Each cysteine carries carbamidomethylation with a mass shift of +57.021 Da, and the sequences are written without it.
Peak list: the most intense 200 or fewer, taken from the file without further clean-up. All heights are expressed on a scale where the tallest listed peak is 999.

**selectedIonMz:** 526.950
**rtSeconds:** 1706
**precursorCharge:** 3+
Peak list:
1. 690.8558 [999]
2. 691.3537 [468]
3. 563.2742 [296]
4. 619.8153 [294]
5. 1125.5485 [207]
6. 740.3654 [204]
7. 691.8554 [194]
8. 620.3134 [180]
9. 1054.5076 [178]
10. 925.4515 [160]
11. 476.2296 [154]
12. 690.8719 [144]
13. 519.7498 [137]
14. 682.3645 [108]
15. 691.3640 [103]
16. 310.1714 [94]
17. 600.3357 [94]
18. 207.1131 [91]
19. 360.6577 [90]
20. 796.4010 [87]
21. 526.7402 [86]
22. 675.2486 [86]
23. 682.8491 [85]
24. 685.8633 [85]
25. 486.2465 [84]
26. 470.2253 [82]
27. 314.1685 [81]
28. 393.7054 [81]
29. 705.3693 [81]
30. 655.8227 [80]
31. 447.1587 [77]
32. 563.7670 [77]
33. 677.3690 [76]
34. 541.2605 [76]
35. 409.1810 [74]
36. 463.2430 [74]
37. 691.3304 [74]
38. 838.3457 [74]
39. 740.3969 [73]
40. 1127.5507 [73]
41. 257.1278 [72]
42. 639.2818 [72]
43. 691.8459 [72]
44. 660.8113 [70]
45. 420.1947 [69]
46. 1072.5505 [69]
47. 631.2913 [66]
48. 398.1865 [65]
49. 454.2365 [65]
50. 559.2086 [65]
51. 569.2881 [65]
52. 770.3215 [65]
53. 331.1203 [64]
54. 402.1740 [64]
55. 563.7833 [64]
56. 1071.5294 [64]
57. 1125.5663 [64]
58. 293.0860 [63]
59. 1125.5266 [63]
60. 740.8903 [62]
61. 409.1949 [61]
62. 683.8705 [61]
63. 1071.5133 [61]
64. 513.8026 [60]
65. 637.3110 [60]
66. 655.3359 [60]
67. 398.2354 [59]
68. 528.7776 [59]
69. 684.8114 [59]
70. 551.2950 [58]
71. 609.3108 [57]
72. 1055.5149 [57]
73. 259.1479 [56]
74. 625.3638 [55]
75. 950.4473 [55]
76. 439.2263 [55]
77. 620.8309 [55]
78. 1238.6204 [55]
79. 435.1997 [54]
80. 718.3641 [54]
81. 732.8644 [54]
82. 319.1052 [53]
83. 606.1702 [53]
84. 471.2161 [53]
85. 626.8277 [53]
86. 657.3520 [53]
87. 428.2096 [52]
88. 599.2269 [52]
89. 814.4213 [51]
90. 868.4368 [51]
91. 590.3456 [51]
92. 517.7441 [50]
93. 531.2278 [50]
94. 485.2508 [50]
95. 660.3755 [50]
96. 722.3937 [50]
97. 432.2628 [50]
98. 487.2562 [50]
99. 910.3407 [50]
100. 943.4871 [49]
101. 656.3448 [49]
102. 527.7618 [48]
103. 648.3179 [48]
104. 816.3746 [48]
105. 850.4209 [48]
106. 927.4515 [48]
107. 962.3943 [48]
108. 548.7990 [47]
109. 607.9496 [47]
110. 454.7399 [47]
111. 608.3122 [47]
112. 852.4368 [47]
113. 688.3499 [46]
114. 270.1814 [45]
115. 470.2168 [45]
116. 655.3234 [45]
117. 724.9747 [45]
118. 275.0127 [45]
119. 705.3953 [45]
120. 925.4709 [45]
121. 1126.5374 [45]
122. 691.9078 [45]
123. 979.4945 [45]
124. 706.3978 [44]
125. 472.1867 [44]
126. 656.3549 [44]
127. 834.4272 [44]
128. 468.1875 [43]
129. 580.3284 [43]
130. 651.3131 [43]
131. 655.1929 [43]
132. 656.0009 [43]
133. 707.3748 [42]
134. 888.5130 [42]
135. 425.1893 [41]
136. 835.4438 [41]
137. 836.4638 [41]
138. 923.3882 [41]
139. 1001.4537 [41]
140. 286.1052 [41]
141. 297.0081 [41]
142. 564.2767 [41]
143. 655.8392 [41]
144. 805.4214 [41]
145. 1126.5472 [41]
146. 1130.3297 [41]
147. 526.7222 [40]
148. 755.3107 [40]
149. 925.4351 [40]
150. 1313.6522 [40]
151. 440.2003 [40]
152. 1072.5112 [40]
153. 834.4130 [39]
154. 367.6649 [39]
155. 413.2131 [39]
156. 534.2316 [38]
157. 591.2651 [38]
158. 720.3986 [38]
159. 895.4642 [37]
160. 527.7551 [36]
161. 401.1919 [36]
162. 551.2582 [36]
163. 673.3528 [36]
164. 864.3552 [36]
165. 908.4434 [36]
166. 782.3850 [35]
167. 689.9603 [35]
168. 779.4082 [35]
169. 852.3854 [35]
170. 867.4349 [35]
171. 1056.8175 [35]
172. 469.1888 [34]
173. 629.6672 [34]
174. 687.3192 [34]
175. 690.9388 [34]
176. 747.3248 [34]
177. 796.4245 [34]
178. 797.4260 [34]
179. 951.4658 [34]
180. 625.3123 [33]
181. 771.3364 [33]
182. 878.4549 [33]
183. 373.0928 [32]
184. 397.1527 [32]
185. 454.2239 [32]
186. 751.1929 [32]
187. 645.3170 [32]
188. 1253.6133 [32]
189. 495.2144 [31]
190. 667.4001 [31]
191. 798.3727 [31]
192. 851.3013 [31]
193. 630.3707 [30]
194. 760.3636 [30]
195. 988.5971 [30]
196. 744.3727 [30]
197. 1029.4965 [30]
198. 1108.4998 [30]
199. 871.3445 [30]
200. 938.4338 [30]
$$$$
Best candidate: VVAAIAEETKQEYK
Match confidence: high
Other contenders: none close
Mods: none
Theoretical neutral mass: 1577.8301 Da
Explained intensity: 25%
Protein match: Phosphoribosylamine--glycine ligase (purD, A0ABY6HXU8)
Species: Candidatus Lokiarchaeum
Neutral mass: 1577.828 Da
Order taken from the database: T9-Q11, Y13-K14
Fragment assignments: b3 at 270.1814 | y2 at 310.1714 | y3 at 439.2263 | y7-H2O(2+) at 454.2365 | y7-H2O(2+)+i at 454.7399 | y7(2+) at 463.2430 | y9(2+) at 563.2742 | y10(2+) at 619.8153 | y10(2+)+i at 620.3134 | b12-NH3(2+) at 626.8277 | y11(2+) at 655.3359 | y11(2+)+i at 655.8392 | y11(2+)+2i at 656.3448 | y5-H2O at 677.3690 | y12(2+) at 690.8558 | y13(2+) at 740.3969 | y6-NH3 at 779.4082 | y6 at 796.4245 | y6+i at 797.4260 | y7-NH3 at 908.4434 | y7 at 925.4515 | y8 at 1054.5076 | y8+i at 1055.5149 | y9-NH3 at 1108.4998 | y9 at 1125.5485 | y9+i at 1126.5472 | y10 at 1238.6204

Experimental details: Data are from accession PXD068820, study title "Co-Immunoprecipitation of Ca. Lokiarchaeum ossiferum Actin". organism=Candidatus Lokiarchaeum ossiferum. Mild formaldehyde crosslinking, detergent lysis, anti-Lokiactin or IgG magnetic-bead IP; on-bead LysC/trypsin digestion, C18 StageTips; nanoLC (Aurora C18, 60 min gradient) on timsTOF HT in DDA-PASEF mode; FragPipe label-free quantification. Conditions of this sample: material: formaldehyde-crosslinked cell lysate; treatment: IgG beads (control); extract: immunoprecipitation, on-bead digest. Cleaved with trypsin. The data come from timsTOF HT.